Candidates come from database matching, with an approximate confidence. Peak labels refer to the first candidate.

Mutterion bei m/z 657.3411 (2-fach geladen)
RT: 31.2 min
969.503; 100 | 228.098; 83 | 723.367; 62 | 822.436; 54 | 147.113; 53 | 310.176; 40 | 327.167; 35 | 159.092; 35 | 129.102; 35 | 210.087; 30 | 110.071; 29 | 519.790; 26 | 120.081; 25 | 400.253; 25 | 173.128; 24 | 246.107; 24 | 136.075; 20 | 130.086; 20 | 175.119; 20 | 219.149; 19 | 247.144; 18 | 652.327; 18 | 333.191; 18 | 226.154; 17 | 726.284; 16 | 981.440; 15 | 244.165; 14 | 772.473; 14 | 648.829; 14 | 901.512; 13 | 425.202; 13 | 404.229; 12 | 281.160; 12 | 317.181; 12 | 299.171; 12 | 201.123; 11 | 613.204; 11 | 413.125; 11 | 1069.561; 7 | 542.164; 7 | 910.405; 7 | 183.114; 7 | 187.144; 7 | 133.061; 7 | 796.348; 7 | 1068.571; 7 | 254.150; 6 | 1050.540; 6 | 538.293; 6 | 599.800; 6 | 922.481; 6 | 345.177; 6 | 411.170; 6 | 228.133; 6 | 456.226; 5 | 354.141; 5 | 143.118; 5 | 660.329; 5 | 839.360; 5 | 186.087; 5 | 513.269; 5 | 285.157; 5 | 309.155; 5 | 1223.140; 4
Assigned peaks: y1 = 147.113; y2 = 310.176; y3 = 425.202; y5 = 652.327; y6 = 723.367; y7 = 822.436; y8 = 969.503; y9 = 1068.571; b3 = 246.107; b4 = 345.177; y1-H2O = 129.102; y1-NH3 = 130.086; b3-H2O = 228.098; b4-H2O = 327.167; a4 = 317.181; precursor-NH3^2 = 648.829; TV-CO internal = 173.128; TV-H2O internal = 183.114; AN internal = 186.087; TV internal = 201.123; VF-CO internal = 219.149; NL internal = 228.133; VF internal = 247.144; VAN internal = 285.157; ANL internal = 299.171; imm. F = 120.081; imm. Y = 136.075
Potential peptides:
- GSTVFVANLDYK (99%)
Modified residues: none; Molecular formula: C60H92N14O19; Monoisotopic mass: 1312.6663 Da; Precursor neutral mass: 1312.668 Da

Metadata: The sample derives from Homo sapiens. Fragmentation: HCD.